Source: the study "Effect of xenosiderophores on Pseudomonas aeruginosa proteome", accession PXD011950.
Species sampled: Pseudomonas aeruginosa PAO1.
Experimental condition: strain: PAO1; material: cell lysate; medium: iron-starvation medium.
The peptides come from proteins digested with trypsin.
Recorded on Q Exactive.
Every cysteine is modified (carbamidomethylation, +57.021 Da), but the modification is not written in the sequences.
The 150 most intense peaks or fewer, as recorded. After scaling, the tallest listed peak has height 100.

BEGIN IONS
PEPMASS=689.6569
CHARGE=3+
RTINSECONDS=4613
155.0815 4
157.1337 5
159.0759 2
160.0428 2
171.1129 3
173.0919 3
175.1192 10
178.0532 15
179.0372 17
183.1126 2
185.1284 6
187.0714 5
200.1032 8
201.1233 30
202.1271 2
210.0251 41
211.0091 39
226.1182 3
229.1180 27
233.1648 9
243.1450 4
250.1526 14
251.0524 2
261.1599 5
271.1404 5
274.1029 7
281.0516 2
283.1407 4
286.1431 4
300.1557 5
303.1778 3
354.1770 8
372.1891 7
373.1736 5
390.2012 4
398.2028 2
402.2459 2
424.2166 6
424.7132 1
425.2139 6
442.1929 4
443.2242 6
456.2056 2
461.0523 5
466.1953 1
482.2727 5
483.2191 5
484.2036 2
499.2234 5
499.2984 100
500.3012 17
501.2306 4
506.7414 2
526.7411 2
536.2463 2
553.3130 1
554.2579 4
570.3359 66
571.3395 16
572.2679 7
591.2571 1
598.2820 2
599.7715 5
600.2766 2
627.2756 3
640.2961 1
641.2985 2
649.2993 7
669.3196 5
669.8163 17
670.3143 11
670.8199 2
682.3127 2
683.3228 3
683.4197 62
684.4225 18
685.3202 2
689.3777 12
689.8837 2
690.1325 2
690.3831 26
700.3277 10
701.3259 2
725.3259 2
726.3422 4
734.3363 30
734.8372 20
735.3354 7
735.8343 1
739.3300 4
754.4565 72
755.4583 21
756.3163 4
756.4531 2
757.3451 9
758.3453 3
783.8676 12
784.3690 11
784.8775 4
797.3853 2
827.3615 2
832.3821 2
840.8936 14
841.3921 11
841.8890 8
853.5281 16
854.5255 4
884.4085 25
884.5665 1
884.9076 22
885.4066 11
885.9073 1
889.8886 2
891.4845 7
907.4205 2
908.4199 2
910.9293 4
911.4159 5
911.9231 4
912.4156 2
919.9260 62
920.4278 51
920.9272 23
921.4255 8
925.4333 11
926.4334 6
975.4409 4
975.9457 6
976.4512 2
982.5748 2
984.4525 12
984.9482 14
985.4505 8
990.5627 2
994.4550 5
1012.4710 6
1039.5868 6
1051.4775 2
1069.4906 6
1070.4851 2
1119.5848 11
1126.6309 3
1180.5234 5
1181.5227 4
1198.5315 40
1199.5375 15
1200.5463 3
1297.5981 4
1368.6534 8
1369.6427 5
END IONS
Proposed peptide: VEASNVEGATFDRVCQER (confidence 0.99)
Modified residues: only the fixed ones
Elemental formula: C84H135N27O32S
Monoisotopic mass: 2065.9487 Da
Precursor error: +0.1 ppm
Explained intensity: 35%
Bonds covered: 10 of 17
Protein match: UspA domain-containing protein (PA3309, Q9HYT5)
Position in protein: 77-94
Observed mass: 2065.949 Da
Residues the ladder does not order: A9-D12, R13-E17
Peak identities:
y1+ +R: 175.1192
y6++: 424.2166
y10++: 641.2985
y11++ +G: 669.8163
y12++ +E: 734.3363
y13++ +V: 783.8676
y14++ +N: 840.8936
y15++ +S: 884.4085
y16++ +A: 919.9260
y17++ +E: 984.4525
b2+ +VE: 229.1180
b3+ +A: 300.1557
b5+ +SN: 501.2306
y12-H2O++: 725.3259
y14-NH3++: 832.3821
y16-H2O++: 910.9293
y16-NH3++: 911.4159
y17-H2O++: 975.4409
b5-H2O+: 483.2191
b5-NH3+: 484.2036
a2+: 201.1233
int ASNV: 372.1891
a2+ M+1: 202.1271
y11++ M+1: 670.3143
y11++ M+2: 670.8199
y12++ M+1: 734.8372
y12++ M+2: 735.3354
y12++ M+3: 735.8343
y13++ M+1: 784.3690
y13++ M+2: 784.8775
y14++ M+1: 841.3921
y14++ M+2: 841.8890
y15++ M+1: 884.9076
y15++ M+2: 885.4066
y15++ M+3: 885.9073
y16-NH3++ M+1: 911.9231
y16++ M+1: 920.4278
y16++ M+2: 920.9272
y16++ M+3: 921.4255
y17-H2O++ M+1: 975.9457
y17-H2O++ M+2: 976.4512
y17++ M+1: 984.9482
y17++ M+2: 985.4505